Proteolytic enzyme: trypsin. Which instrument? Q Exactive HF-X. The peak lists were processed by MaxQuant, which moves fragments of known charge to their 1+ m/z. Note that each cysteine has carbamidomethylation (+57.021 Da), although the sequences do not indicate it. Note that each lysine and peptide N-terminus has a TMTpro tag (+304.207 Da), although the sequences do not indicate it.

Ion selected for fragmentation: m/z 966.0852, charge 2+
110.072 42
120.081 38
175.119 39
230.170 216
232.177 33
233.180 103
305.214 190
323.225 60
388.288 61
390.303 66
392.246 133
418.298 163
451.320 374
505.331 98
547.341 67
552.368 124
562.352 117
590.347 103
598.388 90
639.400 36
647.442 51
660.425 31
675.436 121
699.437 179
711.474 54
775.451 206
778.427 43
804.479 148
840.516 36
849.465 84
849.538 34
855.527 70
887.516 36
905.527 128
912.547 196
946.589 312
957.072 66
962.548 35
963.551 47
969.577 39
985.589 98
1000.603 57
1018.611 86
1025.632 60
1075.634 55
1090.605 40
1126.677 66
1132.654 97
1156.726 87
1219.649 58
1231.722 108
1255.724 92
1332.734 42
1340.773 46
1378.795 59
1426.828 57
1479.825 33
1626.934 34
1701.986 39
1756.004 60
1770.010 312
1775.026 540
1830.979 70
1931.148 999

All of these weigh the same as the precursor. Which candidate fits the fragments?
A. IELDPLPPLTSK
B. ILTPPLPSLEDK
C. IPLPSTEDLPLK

Option A, IELDPLPPLTSK. Matched b and y ions by option: 10 for A, 2 for B and 3 for C.

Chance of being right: 95%
Fragment ions: 305.21 (whole tag), 390.30 (a1), 418.30 (b1), 451.32 (y1), 547.34 (b2), 639.40 (y3), 660.43 (b3), 775.45 (b4), 849.54 (y5), 946.59 (y6), 985.59 (b6), 1156.73 (y8)